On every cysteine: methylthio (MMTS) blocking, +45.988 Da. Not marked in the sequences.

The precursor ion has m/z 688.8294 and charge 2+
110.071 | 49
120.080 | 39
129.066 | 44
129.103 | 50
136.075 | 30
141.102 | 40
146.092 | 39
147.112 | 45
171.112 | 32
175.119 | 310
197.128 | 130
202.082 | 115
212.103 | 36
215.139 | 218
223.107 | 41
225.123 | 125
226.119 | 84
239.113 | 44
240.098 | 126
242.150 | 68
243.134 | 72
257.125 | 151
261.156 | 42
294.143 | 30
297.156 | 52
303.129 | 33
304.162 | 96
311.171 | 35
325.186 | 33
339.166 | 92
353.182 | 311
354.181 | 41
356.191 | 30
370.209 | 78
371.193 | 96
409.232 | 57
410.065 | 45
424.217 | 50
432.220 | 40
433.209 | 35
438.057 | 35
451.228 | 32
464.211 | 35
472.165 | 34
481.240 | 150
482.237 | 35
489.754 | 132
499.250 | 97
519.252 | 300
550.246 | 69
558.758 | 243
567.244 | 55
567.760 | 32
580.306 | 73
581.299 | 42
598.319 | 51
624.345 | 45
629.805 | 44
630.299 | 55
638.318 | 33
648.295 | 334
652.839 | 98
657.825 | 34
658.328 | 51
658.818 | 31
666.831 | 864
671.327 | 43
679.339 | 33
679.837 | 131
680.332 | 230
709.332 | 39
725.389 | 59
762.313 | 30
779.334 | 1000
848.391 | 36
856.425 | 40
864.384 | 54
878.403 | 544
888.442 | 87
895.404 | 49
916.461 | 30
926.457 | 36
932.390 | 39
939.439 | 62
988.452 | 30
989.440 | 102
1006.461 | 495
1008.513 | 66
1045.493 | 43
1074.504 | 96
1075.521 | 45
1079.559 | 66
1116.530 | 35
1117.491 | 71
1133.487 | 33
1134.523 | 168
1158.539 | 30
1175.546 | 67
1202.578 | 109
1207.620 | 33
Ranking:
1) ELQQVMESQER | very high
Modified residues: none
Molecular formula: C55H93N17O22S
Monoisotopic mass: 1375.6402 Da
Share of listed intensity explained: 53%
Bond coverage: 9 of 10
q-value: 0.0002
Organism: Rattus norvegicus
Residues whose order the peaks leave open: E1-L2
Fragment assignments: 779.33 y6 | 878.40 y7 | 1006.46 y8 | 648.30 y5 | 353.18 b3-H2O | 175.12 y1 | 519.25 y4 | 558.76 y9-H2O^2 | 215.14 a2 | 1134.52 y9 | 257.13 internal QQ | 481.24 b4-H2O | 225.12 b2-H2O | 989.44 y8-NH3 | 499.25 b4 | 371.19 b3 | 304.16 y2 | 370.21 internal LQQ | 580.31 b5-H2O | 243.13 b2 | 1117.49 y9-NH3 | 242.15 internal LQ | 598.32 b5 | 432.22 y3 | 567.76 y9^2 | 988.45 y8-H2O | 356.19 internal QQV | 762.31 y6-NH3

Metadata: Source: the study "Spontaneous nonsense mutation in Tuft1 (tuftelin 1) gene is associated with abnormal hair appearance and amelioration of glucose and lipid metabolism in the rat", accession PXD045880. Material from Rattus norvegicus was analysed. The sample: strain: BXH6 recombinant inbred; material: liver; genotype: wild type. The protein sample was treated with trypsin for digestion. Peptides were fragmented with HCD and the spectra were recorded on Orbitrap Exploris 480.